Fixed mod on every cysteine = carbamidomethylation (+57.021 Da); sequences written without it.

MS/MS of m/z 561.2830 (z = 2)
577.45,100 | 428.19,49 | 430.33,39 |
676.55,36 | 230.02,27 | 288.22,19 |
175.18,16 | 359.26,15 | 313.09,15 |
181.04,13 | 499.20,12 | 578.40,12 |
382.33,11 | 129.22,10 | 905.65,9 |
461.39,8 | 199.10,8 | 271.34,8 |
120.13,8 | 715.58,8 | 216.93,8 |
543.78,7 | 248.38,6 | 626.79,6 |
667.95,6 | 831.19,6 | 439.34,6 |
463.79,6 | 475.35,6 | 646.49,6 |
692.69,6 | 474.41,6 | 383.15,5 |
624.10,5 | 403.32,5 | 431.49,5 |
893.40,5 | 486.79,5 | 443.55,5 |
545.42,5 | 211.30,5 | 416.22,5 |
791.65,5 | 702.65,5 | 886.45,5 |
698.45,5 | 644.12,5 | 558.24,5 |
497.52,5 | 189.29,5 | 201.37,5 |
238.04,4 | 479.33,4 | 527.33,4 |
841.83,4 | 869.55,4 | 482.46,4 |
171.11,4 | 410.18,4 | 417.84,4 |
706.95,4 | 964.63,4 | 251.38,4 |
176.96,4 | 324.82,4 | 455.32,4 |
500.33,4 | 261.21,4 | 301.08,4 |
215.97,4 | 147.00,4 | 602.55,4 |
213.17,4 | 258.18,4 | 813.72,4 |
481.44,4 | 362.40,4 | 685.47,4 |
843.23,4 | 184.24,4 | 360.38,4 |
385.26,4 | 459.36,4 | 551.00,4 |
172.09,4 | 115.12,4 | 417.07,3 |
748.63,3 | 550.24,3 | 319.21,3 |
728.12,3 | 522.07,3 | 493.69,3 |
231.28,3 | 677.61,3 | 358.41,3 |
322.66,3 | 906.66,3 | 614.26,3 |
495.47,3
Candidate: ESGGDVFAAIR, almost certain
PTMs: none
Theoretical neutral mass: 1120.5513 Da
Precursor mass error: +0.1 ppm
Observed mass: 1120.551 Da
Order not fixed by the main ion series: E1-S2, G3-D5
Matched peaks:
577.45,y5
428.19,b5-H2O
430.33,y4
676.55,y6
288.22,y2
175.18,y1
359.26,y3
313.09,b4-H2O
578.40,y5 isotope
905.65,y9
199.10,b2-H2O
120.13,Imm-F
431.49,y4 isotope
527.33,b6-H2O
360.38,y3 isotope
677.61,y6 isotope
906.66,y9 isotope

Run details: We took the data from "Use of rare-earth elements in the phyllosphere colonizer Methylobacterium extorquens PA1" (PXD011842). Taxon: Methylorubrum extorquens PA1. Sample details: strain: PA1; material: bacterial cells. Protease for the digest: trypsin. The instrument was Orbitrap Fusion, and the fragmentation method was HCD. Fragment tolerance: 0.5 m/z.